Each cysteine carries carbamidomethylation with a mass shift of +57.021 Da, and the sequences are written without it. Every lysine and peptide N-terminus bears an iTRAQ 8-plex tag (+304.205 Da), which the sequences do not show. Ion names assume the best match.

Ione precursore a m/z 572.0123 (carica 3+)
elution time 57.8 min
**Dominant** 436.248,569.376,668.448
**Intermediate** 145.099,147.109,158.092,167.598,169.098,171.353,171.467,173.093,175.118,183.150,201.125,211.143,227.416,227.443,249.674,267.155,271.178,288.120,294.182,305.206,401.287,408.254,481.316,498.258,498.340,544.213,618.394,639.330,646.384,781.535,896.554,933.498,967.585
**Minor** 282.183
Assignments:
mz,ion
436.248,b1+
569.376,y5+
668.448,y6+
183.150,internal-PI-CO
498.340,y4+
211.143,internal-PI
175.118,y1+
933.498,b6+
271.178,y2-NH3+
896.554,y8+
408.254,a1+
481.316,y4-NH3+
288.120,internal-TAD
781.535,y7+
173.093,internal-TA
646.384,b3+
498.258,internal-PITAD
967.585,y9+
145.099,internal-TA-CO
249.674,y4++
401.287,y3+
169.098,internal-AP
618.394,a3+
158.092,y1-NH3+
282.183,internal-API
Top candidate: MPITADLVAPILR (prob. 99%)
Modifications: only the fixed ones
Calculated mass: 1713.0166 Da
Precursor mass error: -0.9 ppm
Bond coverage: 10 of 12
Measured neutral mass: 1713.015 Da
Order not shown by the fragments: P2-I3

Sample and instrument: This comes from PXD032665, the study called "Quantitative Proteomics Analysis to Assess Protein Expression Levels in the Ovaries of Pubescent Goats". The analysed material came from Capra hircus. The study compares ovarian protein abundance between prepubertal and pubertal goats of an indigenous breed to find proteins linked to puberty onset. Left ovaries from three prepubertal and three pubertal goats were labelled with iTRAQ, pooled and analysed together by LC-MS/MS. Conditions of this sample: strain: Anhui white goat; material: ovary; itraq mix: prepubertal and pubertal ovaries. Digestion of the proteins employed trypsin. Measured on Q Exactive HF.